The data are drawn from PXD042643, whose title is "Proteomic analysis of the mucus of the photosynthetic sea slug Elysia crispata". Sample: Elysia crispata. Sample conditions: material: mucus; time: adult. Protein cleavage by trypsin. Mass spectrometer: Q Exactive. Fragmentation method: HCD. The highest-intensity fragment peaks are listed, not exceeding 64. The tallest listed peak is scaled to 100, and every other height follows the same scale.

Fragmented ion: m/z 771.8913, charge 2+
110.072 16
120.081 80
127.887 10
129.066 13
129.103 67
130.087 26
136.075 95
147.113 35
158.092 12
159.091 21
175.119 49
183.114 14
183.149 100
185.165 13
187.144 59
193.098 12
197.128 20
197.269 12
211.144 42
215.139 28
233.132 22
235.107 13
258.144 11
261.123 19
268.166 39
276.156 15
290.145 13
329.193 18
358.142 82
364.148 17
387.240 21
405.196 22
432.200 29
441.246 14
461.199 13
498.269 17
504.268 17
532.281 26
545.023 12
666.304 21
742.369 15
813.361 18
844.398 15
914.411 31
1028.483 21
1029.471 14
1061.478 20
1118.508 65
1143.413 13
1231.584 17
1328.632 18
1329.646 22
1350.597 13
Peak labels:
y1 +R	175.119
y3 +PC(cam)	432.200
y5 +SF	666.304
y6 +F	813.361
y7 +T	914.411
y8 +F	1061.478
y9 +G	1118.508
y10 +L	1231.584
y11 +P	1328.632
b2 +TL	215.139
y1-NH3	158.092
b2-H2O	197.128
a2	187.144
internal PLG	268.166
F immonium	120.081
y11 isotope	1329.646
Possible peptides:
1. TLPLGFTFSFPC(cam)R - near certain, 99%
Explained intensity: 37%; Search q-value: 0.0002; Neutral mass: 1541.768 Da; Order not shown by the fragments: T1-L2, S9-F10, P11-C12